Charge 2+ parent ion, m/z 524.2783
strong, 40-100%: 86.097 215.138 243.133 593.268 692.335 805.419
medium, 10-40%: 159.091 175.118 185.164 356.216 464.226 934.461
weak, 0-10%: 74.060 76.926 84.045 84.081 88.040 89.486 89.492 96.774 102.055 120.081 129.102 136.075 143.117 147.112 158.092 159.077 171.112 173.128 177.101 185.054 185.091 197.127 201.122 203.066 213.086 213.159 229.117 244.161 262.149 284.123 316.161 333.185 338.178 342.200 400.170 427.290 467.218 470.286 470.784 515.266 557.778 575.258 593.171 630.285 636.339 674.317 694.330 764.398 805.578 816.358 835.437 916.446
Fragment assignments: no ion series assigned
Best candidate: unidentified
Observed mass: 1046.542 Da

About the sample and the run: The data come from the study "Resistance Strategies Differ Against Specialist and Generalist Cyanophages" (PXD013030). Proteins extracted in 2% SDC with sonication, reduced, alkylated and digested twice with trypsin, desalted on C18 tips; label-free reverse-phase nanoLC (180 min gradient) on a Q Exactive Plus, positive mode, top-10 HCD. Sample details: organism: Synechococcus; treatment: cyanophage infection. The digesting enzyme was trypsin. The method of fragmentation was HCD.